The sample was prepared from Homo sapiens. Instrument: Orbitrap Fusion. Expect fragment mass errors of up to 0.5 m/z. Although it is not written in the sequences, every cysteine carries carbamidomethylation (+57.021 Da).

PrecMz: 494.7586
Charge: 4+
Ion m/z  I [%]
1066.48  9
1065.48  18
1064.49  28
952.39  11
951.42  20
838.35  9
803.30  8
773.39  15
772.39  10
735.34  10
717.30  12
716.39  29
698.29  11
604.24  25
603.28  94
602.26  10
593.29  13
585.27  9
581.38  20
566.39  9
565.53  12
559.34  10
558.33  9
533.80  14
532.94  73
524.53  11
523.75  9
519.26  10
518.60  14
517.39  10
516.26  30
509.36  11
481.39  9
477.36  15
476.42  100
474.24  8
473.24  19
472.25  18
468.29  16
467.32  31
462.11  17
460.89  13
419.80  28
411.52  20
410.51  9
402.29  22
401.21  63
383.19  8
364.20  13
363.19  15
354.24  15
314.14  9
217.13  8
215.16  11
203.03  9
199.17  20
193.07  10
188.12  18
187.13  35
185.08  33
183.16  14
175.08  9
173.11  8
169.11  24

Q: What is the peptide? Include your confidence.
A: LLHSFHSELPVLSDSER(+10)
Probability: 99%

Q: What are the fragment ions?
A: 476.42 (b(8)^2+); 603.28 (y(5)); 532.94 (b(9)^2+); 401.21 (y(3)); 185.08 (y(1)); 467.32 (b(8)-18^2+); 516.26 (y(4)); 716.39 (y(6)); 1064.49 (b(9)); 604.24 (y(5) isotope); 402.29 (y(3) isotope); 581.38 (b(10)^2+); 199.17 (a(2)); 951.42 (b(8)); 1065.48 (b(9) isotope); 717.30 (y(6) isotope); 698.29 (y(6)-18); 952.39 (b(8) isotope); 517.39 (y(4) isotope); 735.34 (b(6)); 585.27 (y(5)-18); 523.75 (b(9)-18^2+); 314.14 (y(2)); 383.19 (y(3)-18)

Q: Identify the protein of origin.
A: Nuclear pore complex protein Nup88 (NUP88, Q99567), residues 643 to 659.

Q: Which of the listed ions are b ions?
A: b6, b8, b9 and b10.

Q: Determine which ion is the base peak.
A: At m/z 476.42: b(8)^2+, corresponding to the first 8 residues (LLHSFHSE), charge 2+.